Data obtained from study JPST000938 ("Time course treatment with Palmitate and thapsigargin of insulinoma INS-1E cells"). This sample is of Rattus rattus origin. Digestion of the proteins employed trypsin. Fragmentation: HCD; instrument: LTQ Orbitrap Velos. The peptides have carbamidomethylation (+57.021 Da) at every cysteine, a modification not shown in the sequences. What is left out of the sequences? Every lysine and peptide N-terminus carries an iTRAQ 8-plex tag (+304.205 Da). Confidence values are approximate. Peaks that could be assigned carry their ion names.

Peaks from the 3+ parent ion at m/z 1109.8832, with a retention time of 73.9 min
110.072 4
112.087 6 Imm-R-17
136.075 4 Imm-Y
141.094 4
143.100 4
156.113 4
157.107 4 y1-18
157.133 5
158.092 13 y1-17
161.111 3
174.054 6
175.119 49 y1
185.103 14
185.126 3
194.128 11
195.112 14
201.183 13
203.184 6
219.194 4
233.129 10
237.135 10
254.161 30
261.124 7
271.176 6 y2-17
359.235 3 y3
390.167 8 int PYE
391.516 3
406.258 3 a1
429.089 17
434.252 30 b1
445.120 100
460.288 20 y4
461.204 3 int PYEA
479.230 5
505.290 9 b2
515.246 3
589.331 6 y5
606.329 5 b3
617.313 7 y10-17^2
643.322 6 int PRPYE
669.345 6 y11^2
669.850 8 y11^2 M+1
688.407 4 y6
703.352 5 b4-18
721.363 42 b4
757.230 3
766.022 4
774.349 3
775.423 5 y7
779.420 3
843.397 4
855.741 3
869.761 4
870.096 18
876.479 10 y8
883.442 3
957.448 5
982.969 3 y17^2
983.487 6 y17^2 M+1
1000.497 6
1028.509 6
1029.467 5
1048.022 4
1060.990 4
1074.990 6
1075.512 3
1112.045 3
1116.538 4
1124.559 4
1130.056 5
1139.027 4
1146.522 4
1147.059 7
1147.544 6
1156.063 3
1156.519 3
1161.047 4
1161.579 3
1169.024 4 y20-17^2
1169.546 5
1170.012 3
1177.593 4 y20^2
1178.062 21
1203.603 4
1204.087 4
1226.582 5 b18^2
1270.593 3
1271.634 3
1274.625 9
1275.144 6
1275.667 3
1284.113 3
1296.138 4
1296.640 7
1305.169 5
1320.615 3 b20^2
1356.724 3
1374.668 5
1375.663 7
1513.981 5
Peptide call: EATDPRPYEAENAIESW[Dioxidation]RTSVETALR
Reliability: 85%
Lower-ranked matches: -
Modified residues: dioxidation on W17 | Molecular formula: C135[13C]7H223N40[15N]O51 | Precursor error: -1.3 ppm | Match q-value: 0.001 | From protein: F-actin-capping protein subunit alpha-2 (Capza2, Q3T1K5)